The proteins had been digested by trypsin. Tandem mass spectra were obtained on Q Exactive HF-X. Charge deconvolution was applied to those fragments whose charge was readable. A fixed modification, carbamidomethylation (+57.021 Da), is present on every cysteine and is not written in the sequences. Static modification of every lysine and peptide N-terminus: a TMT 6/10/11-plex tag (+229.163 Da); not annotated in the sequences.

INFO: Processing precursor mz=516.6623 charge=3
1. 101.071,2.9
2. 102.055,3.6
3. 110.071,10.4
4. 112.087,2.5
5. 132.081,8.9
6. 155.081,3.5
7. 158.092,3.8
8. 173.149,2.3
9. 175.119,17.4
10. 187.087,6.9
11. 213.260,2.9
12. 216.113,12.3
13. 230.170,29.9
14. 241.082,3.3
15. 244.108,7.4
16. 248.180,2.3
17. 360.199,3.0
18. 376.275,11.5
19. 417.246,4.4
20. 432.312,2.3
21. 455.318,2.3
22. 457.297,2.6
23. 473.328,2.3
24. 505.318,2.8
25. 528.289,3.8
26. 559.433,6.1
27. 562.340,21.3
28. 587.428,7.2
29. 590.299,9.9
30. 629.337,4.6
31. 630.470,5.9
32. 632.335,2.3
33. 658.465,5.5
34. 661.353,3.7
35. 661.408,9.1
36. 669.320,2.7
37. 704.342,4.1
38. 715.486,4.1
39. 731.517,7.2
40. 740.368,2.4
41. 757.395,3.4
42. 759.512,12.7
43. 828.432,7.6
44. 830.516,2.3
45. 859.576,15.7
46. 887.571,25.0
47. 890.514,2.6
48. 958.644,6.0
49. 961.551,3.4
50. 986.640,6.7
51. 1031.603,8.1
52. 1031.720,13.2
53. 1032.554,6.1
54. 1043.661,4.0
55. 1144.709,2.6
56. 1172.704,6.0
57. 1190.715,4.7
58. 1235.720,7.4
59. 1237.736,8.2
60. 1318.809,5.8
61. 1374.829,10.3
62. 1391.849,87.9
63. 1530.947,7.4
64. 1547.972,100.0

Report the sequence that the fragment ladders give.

Precursor m/z 516.6623, charge 3+, neutral mass 1546.965 Da.

y series, C-terminal residue first, counted from water plus a proton (19.018):
y1 376.275: +357.257 = K(+229.16)
y2 505.318: +129.043 = E
y3 562.340: +57.022 = G
y4 661.408: +99.068 = V
y6 890.514: +229.106 = a gap (could be Q + T, in either order)
y7 961.551: +71.037 = A
The whole peptide (MH+) lies 586.42 above the last y ion, matching K(+229.16) with the terminal +229.16

b series (read from the N-terminus; start 1.007, a proton):
b1 587.428: +586.421 = K(+229.16) with the terminal +229.16
b2 658.465: +71.037 = A
b3 759.512: +101.047 = T
b4 887.571: +128.059 = Q
b5 986.640: +99.069 = V
b6 1043.661: +57.021 = G
b7 1172.704: +129.043 = E
Subtract the last b ion from the whole peptide (MH+, less water): 357.26 = K(+229.16)

matched_peptide = KATQVGEK; calculated_mass = 1546.965 Da.

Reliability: high, 99%
What each peak is:
* 101.071 = immonium Q
* 102.055 = immonium E
* 230.170 = intact tag
* 376.275 = y1
* 505.318 = y2
* 559.433 = a1
* 562.340 = y3
* 587.428 = b1
* 630.470 = a2
* 658.465 = b2
* 661.408 = y4
* 731.517 = a3
* 759.512 = b3
* 859.576 = a4
* 887.571 = b4
* 890.514 = y6
* 958.644 = a5
* 961.551 = y7
* 986.640 = b5
* 1043.661 = b6
* 1144.709 = a7
* 1172.704 = b7
* 1547.972 = precursor